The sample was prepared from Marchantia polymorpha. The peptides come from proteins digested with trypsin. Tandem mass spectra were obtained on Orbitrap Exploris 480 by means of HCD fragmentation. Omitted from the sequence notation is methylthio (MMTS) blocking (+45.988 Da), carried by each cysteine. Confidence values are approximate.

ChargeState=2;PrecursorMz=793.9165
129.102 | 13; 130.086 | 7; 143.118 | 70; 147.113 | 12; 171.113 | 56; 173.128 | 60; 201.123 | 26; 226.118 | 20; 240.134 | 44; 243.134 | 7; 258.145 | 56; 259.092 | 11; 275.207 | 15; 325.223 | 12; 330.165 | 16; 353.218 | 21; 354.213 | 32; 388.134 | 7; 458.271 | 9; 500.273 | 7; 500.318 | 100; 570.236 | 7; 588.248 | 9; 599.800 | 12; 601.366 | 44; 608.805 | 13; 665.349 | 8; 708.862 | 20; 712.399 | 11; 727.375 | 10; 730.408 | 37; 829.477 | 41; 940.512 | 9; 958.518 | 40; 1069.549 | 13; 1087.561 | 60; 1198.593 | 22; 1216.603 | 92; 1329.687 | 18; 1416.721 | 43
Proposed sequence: AVSIEEEVETPQKK (very strong)
PTMs: none
Calculated monoisotopic mass: 1585.8199 Da
Precursor error: -0.9 ppm
Share of listed intensity explained: 96%
Bonds covered: 11 of 13
Precursor neutral mass: 1585.818 Da
Order not shown by the fragments: A1-V2, P11-Q12
Fragment assignments: 129.102 y1-H2O, 130.086 y1-NH3, 143.118 a2, 147.113 y1, 171.113 b2, 173.128 internal SI-CO, 201.123 internal SI, 226.118 internal PQ, 240.134 b3-H2O, 243.134 internal IE, 258.145 b3, 259.092 internal EE, 275.207 y2, 330.165 internal SIE, 353.218 b4-H2O, 354.213 internal PQK, 388.134 internal EEE, 500.273 b5, 500.318 y4, 599.800 y10-H2O 2+, 601.366 y5, 608.805 y10 2+, 665.349 y11 2+, 708.862 y12 2+, 712.399 y6-H2O, 730.408 y6, 829.477 y7, 940.512 y8-H2O, 958.518 y8, 1069.549 y9-H2O, 1087.561 y9, 1198.593 y10-H2O, 1216.603 y10, 1329.687 y11, 1416.721 y12